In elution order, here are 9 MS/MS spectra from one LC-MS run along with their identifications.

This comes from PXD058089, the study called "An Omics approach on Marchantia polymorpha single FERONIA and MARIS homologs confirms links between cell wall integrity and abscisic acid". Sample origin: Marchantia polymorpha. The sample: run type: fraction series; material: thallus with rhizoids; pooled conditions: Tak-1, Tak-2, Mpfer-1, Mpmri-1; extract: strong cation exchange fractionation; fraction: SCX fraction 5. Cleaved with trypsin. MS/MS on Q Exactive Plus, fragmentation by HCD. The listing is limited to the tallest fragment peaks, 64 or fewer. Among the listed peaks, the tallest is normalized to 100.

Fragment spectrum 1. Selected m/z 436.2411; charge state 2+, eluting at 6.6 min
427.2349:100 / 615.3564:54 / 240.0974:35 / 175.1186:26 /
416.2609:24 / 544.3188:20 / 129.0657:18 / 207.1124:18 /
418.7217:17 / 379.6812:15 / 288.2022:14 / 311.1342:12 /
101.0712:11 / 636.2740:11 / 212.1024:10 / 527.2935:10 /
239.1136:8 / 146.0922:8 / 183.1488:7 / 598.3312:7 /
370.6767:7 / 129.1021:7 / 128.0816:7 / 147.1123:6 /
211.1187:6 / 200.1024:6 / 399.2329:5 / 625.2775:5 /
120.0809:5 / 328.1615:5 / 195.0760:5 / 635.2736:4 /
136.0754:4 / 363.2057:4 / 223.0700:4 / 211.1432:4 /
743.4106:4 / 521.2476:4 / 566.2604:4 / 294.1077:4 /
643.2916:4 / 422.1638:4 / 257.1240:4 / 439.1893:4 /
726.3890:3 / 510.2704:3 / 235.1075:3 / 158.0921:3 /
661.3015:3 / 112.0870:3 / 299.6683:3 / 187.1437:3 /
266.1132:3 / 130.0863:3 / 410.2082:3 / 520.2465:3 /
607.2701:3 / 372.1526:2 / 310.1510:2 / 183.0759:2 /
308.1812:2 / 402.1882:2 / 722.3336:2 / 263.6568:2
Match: QQAQQLR
Chance of being right: 99%
Matched intensity: 61%
Peaks accounted for: a1 at 101.0712, immonium R-17 at 112.0870, y1-17 at 158.0921, y1 at 175.1186, int. QA at 200.1024, b2-18 at 239.1136, b2-17 at 240.0974, b2 at 257.1240, y2 at 288.2022, y5-17^2 at 299.6683, y5^2 at 308.1812, b3-18 at 310.1510, b3-17 at 311.1342, b3 at 328.1615, y3-17 at 399.2329, y3 at 416.2609, prec-18^2 at 427.2349, b4-17 at 439.1893, y4-17 at 527.2935, y4 at 544.3188, y5-17 at 598.3312, y5 at 615.3564, y6-17 at 726.3890, y6 at 743.4106

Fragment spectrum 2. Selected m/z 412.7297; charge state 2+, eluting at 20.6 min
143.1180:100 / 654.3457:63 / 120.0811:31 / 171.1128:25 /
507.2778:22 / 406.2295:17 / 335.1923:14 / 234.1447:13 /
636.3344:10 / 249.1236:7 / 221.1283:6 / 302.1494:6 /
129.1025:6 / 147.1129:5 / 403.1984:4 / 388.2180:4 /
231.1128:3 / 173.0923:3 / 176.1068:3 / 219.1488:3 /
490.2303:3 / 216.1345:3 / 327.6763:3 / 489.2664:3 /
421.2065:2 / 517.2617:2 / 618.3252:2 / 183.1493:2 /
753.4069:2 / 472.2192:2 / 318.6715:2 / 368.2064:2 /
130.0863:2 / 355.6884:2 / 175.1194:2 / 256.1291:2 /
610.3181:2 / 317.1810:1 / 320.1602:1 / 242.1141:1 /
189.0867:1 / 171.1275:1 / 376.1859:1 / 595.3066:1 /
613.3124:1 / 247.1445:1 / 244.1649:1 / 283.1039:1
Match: AVFTATSK
Chance of being right: 99%
Matched intensity: 92%
Peaks accounted for: immonium F at 120.0811, y1-18 at 129.1025, y1-17 at 130.0863, a2 at 143.1180, y1 at 147.1129, b2 at 171.1128, int. TA at 173.0923, int. TS at 189.0867, y2-18 at 216.1345, int. VF-28 at 219.1488, int. FT-28 at 221.1283, int. FT-18 at 231.1128, y2 at 234.1447, int. VF at 247.1445, int. FT at 249.1236, int. FTA-18 at 302.1494, y3-18 at 317.1810, y6-18^2 at 318.6715, int. FTA at 320.1602, y6^2 at 327.6763, y3 at 335.1923, y7-18^2 at 368.2064, y4-18 at 388.2180, y4 at 406.2295, int. FTAT at 421.2065, y5-18 at 489.2664, y5 at 507.2778, y6-18 at 636.3344, y6 at 654.3457, y7 at 753.4069

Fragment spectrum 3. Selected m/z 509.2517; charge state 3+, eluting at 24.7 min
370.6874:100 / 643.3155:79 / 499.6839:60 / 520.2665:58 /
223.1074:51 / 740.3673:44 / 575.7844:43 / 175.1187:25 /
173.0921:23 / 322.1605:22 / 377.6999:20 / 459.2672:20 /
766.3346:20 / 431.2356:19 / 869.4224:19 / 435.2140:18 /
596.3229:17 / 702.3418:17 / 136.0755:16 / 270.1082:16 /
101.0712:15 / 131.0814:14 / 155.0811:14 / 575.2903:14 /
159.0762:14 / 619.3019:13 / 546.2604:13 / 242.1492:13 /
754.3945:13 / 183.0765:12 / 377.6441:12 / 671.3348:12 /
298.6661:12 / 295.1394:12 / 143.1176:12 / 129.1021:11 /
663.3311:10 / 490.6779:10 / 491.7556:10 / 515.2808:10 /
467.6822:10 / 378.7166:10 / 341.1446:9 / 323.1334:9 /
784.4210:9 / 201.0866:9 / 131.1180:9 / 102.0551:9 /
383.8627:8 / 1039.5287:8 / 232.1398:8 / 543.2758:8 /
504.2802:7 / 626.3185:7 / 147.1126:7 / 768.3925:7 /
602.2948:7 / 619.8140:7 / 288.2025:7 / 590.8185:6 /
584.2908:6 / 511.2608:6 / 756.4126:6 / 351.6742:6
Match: EASAQGLDGTHGQVR
Chance of being right: 99%
Matched intensity: 36%
Peaks accounted for: immonium Q at 101.0712, a1 at 102.0551, a2 at 173.0921, y1 at 175.1187, b2-18 at 183.0765, b2 at 201.0866, b3-18 at 270.1082, y5^2 at 298.6661, b4-18 at 341.1446, y7^2 at 377.6999, y8^2 at 435.2140, y4 at 459.2672, y9^2 at 491.7556, y10-18^2 at 511.2608, y10^2 at 520.2665, y11-18^2 at 575.2903, y11-17^2 at 575.7844, y11^2 at 584.2908, y5 at 596.3229, y12^2 at 619.8140, y13^2 at 663.3311, y7 at 754.3945, y8 at 869.4224, y10 at 1039.5287

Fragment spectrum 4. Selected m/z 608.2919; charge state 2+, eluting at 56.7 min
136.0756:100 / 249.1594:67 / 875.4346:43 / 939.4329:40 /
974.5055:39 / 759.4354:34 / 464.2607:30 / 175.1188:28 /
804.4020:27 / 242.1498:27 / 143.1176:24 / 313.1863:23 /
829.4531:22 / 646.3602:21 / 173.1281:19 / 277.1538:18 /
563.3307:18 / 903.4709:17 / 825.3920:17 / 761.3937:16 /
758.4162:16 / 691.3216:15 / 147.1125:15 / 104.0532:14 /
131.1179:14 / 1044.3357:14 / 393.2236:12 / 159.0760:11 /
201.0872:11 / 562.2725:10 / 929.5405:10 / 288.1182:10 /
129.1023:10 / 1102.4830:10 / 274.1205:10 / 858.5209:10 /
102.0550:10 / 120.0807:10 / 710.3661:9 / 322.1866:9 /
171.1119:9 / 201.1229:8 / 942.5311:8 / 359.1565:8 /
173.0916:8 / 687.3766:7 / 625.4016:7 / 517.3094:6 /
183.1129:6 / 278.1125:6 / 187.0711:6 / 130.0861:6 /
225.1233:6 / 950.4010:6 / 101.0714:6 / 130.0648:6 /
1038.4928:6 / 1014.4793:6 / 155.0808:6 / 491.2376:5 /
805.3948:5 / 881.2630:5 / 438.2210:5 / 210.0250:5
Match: LYNDM[Oxidation]VAAFR
Chance of being right: 90%
Matched intensity: 46%
Peaks accounted for: immonium M at 104.0532, immonium F at 120.0807, immonium Y at 136.0756, y1 at 175.1188, int. VAA at 242.1498, a2 at 249.1594, b2 at 277.1538, y2 at 322.1866, y3 at 393.2236, y4 at 464.2607, y5 at 563.3307, y6 at 710.3661, y7-64 at 761.3937, y7 at 825.3920, y8-64 at 875.4346, y8 at 939.4329, y9-64 at 1038.4928
Apparently also in the isolation window: TGEAVLELQTR [z=2] - b2 at 159.0760, b3 at 288.1182, b4 at 359.1565, y4 at 517.3094, y6 at 759.4354, y8 at 929.5405

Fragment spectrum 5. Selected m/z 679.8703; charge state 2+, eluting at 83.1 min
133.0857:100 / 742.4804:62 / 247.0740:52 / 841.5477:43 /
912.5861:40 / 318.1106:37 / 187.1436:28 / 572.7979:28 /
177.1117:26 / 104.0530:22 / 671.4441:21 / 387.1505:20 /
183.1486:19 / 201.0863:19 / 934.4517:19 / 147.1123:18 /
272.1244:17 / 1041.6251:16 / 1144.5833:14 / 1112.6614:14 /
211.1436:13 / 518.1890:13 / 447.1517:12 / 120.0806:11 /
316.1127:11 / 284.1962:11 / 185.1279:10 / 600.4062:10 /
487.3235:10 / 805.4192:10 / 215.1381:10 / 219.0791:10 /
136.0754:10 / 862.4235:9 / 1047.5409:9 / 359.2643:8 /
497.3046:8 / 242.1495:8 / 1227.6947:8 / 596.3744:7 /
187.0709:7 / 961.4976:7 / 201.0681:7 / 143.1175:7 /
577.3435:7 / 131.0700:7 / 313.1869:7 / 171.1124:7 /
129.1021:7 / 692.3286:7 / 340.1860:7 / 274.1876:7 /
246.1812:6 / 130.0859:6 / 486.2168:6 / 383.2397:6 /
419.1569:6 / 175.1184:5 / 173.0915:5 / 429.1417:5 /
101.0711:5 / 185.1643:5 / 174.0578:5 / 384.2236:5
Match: MDAEAVAALQLVK
Chance of being right: 99%
Matched intensity: 58%
Peaks accounted for: immonium Q at 101.0711, immonium M at 104.0530, y1-18 at 129.1021, y1-17 at 130.0859, int. AV-28 at 143.1175, y1 at 147.1123, int. AV at 171.1124, int. AE-28 at 173.0915, int. AL at 185.1279, int. DA at 187.0709, int. AE at 201.0863, a2 at 219.0791, int. LQ at 242.1495, y2 at 246.1812, b2 at 247.0740, int. AEA at 272.1244, int. ALQ at 313.1869, int. DAE at 316.1127, b3 at 318.1106, y3 at 359.2643, int. AALQ at 384.2236, int. DAEA at 387.1505, a4 at 419.1569, b4-18 at 429.1417, b4 at 447.1517, y4 at 487.3235, b5 at 518.1890, y5 at 600.4062, y6 at 671.4441, y7 at 742.4804, y8 at 841.5477, y9 at 912.5861, y10 at 1041.6251, y11 at 1112.6614, y12 at 1227.6947

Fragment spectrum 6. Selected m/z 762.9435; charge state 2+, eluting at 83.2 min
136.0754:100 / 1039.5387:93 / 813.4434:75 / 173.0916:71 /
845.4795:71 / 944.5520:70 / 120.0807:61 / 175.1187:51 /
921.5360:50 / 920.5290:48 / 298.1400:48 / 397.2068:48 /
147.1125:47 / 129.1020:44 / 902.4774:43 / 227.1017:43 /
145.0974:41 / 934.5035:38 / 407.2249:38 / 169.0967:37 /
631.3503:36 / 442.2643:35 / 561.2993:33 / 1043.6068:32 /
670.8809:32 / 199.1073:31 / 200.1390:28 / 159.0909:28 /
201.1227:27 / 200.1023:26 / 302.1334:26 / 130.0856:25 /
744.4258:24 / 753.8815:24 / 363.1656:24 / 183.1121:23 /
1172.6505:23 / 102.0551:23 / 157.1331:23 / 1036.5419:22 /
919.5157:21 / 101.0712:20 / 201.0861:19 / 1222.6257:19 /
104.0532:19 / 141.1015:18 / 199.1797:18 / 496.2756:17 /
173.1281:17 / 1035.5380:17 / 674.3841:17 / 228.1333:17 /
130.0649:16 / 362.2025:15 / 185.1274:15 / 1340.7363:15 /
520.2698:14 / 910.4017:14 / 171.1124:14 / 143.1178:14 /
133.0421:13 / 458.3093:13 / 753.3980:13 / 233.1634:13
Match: ALPAEVVTLTNLQR
Chance of being right: 99%
Matched intensity: 21%
Peaks accounted for: immonium Q at 101.0712, immonium E at 102.0551, a2 at 157.1331, y1 at 175.1187, b2 at 185.1274, y5 at 631.3503, y12^2 at 670.8809, y6 at 744.4258, y7 at 845.4795, y8 at 944.5520, y9 at 1043.6068, y10 at 1172.6505, y12 at 1340.7363

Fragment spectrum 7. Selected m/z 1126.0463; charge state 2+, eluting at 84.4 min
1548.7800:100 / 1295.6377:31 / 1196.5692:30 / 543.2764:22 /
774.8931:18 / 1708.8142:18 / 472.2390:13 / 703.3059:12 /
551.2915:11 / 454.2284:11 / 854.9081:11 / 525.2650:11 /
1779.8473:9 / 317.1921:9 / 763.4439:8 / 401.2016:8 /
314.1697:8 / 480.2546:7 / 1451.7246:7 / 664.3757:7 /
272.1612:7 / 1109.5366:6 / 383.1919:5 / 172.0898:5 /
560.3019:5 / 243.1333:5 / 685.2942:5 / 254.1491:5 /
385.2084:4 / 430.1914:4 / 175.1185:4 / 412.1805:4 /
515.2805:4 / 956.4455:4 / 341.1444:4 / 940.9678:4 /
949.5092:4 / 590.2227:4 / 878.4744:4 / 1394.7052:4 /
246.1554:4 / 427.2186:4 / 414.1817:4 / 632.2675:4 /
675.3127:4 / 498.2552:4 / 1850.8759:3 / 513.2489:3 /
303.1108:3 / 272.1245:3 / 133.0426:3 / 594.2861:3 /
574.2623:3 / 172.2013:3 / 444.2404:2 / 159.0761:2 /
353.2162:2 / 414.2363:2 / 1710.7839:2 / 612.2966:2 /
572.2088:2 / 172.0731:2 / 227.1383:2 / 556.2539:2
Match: SALEAAC[Carbamidomethyl]PGVVSC[Carbamidomethyl]ADVIAYAAR
Chance of being right: 99%
Matched intensity: 87%
Peaks accounted for: immonium C(cam) at 133.0426, b2 at 159.0761, y1 at 175.1185, int. LE at 243.1333, y2 at 246.1554, b3-18 at 254.1491, int. EAA at 272.1245, b3 at 272.1612, int. AAC[Carbamidomethyl] at 303.1108, int. ALE at 314.1697, y3 at 317.1921, int. PGVV at 353.2162, b4-18 at 383.1919, int. ALEA at 385.2084, b4 at 401.2016, int. C[Carbamidomethyl]PGV at 414.1817, a5 at 444.2404, b5-18 at 454.2284, b5 at 472.2390, y4 at 480.2546, a6 at 515.2805, b6-18 at 525.2650, b6 at 543.2764, y5 at 551.2915, y6 at 664.3757, a7 at 675.3127, b7-18 at 685.2942, b7 at 703.3059, y7 at 763.4439, y15^2 at 774.8931, y16^2 at 854.9081, y8 at 878.4744, y9 at 949.5092, b10 at 956.4455, y10 at 1109.5366, y11 at 1196.5692, y12 at 1295.6377, y13 at 1394.7052, y14 at 1451.7246, y15 at 1548.7800, y16 at 1708.8142, y17 at 1779.8473, y18 at 1850.8759

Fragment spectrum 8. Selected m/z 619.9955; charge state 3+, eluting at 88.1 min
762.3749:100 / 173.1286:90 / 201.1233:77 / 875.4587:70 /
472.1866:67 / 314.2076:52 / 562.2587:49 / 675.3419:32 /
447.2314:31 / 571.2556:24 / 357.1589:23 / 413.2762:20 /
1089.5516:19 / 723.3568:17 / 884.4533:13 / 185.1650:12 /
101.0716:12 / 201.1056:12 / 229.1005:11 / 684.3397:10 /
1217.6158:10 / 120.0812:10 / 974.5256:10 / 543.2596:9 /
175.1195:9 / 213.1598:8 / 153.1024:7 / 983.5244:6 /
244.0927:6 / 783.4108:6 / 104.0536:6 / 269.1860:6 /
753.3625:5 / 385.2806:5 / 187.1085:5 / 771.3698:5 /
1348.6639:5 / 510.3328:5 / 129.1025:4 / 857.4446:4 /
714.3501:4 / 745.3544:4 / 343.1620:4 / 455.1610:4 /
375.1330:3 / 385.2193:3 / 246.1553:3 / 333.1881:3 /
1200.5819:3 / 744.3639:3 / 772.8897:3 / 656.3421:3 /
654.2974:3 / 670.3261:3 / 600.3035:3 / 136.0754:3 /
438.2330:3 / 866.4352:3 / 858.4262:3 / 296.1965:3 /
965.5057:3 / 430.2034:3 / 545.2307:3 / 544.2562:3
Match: TVIVPMQDVLSLDNSAR
Chance of being right: 99%
Matched intensity: 91%
Peaks accounted for: immonium Q at 101.0716, immonium M at 104.0536, a2 at 173.1286, y1 at 175.1195, int. VI-28 at 185.1650, int. PM-28 at 201.1056, b2 at 201.1233, int. VI at 213.1598, int. PM at 229.1005, int. QD at 244.0927, y2 at 246.1553, b3-18 at 296.1965, b3 at 314.2076, y3 at 333.1881, int. QDV at 343.1620, int. PMQ at 357.1589, int. MQD at 375.1330, a4 at 385.2806, b4 at 413.2762, y4-17 at 430.2034, y8^2 at 438.2330, y4 at 447.2314, int. PMQD at 472.1866, b5 at 510.3328, y5-17 at 545.2307, y5 at 562.2587, int. PMQDV at 571.2556, y11-18^2 at 600.3035, y6 at 675.3419, int. PMQDVL at 684.3397, y13-18^2 at 714.3501, y13^2 at 723.3568, y7-18 at 744.3639, y7-17 at 745.3544, y7 at 762.3749, y14^2 at 772.8897, y8-18 at 857.4446, y8-17 at 858.4262, y8 at 875.4587, b8 at 884.4533, b9-18 at 965.5057, y9 at 974.5256, b9 at 983.5244, y10 at 1089.5516, y11-17 at 1200.5819, y11 at 1217.6158, y12 at 1348.6639

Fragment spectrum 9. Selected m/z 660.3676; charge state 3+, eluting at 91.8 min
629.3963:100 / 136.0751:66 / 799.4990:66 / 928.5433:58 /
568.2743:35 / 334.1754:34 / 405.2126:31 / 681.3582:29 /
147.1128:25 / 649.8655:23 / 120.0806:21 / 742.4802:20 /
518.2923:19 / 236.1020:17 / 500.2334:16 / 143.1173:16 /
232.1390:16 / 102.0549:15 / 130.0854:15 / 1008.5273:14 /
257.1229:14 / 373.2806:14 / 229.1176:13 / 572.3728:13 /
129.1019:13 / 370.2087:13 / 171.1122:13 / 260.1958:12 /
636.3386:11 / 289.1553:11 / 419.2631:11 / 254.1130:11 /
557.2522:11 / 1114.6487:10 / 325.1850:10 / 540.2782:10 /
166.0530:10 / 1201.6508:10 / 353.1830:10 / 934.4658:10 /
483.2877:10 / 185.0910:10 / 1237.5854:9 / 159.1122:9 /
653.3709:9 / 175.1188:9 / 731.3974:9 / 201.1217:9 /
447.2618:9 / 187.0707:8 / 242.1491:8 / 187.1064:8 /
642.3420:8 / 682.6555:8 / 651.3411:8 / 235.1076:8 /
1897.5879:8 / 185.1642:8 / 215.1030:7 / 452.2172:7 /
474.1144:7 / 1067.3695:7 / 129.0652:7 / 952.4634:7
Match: IGYIAYPSSVEGLGAQLLK
Chance of being right: 99%
Matched intensity: 73%
Peaks accounted for: immonium E at 102.0549, int. GA at 129.0652, y1-18 at 129.1019, y1-17 at 130.0854, immonium Y at 136.0751, a2 at 143.1173, y1 at 147.1128, int. SV-28 at 159.1122, b2 at 171.1122, int. PS at 185.0910, int. EG at 187.0707, int. SV at 187.1064, int. VE-28 at 201.1217, int. VE at 229.1176, int. AY at 235.1076, int. QL at 242.1491, int. GAQ at 257.1229, y2 at 260.1958, b3 at 334.1754, int. LGAQ at 370.2087, y3 at 373.2806, int. GYIA at 405.2126, a4 at 419.2631, b4 at 447.2618, int. PSSVE at 500.2334, b5 at 518.2923, int. PSSVEG at 557.2522, y5 at 572.3728, y6 at 629.3963, y13^2 at 649.8655, b6 at 681.3582, y14^2 at 731.3974, y7 at 742.4802, y8 at 799.4990, y9 at 928.5433, b9-18 at 934.4658, b9 at 952.4634, y11 at 1114.6487